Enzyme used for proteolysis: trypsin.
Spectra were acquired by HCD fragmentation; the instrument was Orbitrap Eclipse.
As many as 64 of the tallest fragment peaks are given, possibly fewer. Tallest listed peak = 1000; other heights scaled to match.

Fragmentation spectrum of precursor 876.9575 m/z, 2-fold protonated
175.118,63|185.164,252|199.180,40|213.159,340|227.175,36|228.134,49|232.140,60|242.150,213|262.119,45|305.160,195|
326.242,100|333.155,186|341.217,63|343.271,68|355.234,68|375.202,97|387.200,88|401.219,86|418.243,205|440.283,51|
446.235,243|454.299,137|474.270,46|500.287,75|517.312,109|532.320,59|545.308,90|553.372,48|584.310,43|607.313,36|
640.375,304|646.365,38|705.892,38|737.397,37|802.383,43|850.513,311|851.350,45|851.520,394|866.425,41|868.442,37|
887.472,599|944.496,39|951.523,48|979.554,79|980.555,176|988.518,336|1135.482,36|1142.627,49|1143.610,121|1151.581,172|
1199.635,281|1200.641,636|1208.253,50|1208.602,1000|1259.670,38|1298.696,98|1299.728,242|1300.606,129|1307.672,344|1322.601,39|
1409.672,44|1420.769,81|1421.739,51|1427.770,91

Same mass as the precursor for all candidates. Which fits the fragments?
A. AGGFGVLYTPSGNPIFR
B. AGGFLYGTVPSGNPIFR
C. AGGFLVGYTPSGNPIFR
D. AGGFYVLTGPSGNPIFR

It is C, AGGFLVGYTPSGNPIFR. b and y ions with a match: 9 for A, 9 for B, 11 for C and 8 for D.

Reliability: 99%
Peaks accounted for:
175.118: y1
262.119: int. GGF
305.160: y2-NH3
333.155: b4
375.202: int. GGFL
418.243: y3-NH3
446.235: b5
517.312: a6
532.320: y4
545.308: b6
646.365: y5
868.442: precursor-NH3++
887.472: y8
988.518: y9
1151.581: y10
1208.602: y11
1307.672: y12
Probable second peptide in the scan: VLIQVGYEPLPPTIGR, 2+, precursor 876.51. Ions: b2 213.159, y2 232.140, b3 326.242, b4 454.299, b5 553.372, y6 640.375, y8 850.513, y9 979.554, y11 1199.635